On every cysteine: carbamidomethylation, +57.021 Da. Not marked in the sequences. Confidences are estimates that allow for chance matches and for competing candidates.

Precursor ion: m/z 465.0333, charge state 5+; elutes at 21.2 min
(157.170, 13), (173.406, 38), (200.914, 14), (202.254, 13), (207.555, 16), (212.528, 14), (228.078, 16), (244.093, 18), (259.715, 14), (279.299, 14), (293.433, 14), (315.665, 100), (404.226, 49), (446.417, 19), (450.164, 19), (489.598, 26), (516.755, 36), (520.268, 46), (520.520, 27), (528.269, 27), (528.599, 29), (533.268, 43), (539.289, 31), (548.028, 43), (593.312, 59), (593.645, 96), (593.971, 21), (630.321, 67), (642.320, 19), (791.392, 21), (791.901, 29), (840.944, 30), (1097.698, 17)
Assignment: DQDGKPVDALHIHGHAPEAASR - 90%
Mods: none | Elemental formula: C98H153N33O33 | Mass error: -0.3 ppm | Bond coverage: 9 of 21 | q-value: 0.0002 | Neutral mass: 2320.130 Da | Residues whose order the peaks leave open: D1-Q2, D3-K5, A9-I12, H13-A16, A19-R22
Fragment ions:
m/z 244.09: b2
m/z 315.67: y6++
m/z 404.23: y4
m/z 489.60: y14+++
m/z 516.76: y10++
m/z 533.27: y5
m/z 593.31: y17+++
m/z 593.65: y17+++ isotope
m/z 630.32: y6
m/z 791.39: y15++
m/z 791.90: y15++ isotope
m/z 840.94: y16++

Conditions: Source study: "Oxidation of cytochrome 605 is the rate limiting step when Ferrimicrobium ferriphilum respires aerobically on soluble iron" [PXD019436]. Organism: Ferrimicrobium acidiphilum DSM 19497. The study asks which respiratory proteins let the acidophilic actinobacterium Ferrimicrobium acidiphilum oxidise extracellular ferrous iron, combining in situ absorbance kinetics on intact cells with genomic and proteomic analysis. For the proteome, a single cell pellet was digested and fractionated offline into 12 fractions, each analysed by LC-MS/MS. Sample details: strain: DSM 19497; material: cells. Proteins were digested with trypsin. Data were collected with HCD fragmentation on Orbitrap Fusion.